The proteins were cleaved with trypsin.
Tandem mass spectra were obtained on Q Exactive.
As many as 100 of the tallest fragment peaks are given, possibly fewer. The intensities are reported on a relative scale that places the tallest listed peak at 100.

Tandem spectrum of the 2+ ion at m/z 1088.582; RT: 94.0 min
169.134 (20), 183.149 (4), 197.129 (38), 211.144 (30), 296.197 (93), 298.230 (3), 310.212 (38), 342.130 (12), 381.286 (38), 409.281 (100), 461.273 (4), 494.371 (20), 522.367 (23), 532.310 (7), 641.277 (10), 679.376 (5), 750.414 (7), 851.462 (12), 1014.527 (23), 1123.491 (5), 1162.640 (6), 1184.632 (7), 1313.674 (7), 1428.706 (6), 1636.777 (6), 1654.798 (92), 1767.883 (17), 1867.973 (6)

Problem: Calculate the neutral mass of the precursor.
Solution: Result 2175.149 Da; calc: (m/z − 1.00728) × 2.

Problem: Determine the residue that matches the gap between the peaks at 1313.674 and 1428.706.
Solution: With a residue mass of 115.027, aspartate (D) matches the gap of 115.032.

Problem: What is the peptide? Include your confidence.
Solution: IPVVLPEDEGIYTAFASNIK
Match confidence: 0.99

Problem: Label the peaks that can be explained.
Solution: 409.281 = b4+, 296.197 = int. PVV, 1654.798 = y15+, 310.212 = b3+, 381.286 = a4+, 197.129 = int. PV, 211.144 = b2+, 1014.527 = y9+, 522.367 = b5+, 494.371 = a5+, 169.134 = int. PV-CO, 1767.883 = y16+, 851.462 = y8+, 342.130 = int. PED, 641.277 = int. PEDEGI, 1184.632 = y11+, 1313.674 = y12+, 532.310 = y5+, 750.414 = y7+, 1636.777 = y15-H2O+, 1428.706 = y13+, 1162.640 = b11+, 679.376 = y6+, 183.149 = a2+, 461.273 = y4+

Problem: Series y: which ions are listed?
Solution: y4, y5, y6, y7, y8, y9, y11, y12, y13, y15 and y16.

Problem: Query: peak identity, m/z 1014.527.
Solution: The ion y9+ accounts for m/z 1014.527: the last 9 residues (YTAFASNIK), charge 1+.

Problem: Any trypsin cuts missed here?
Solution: No.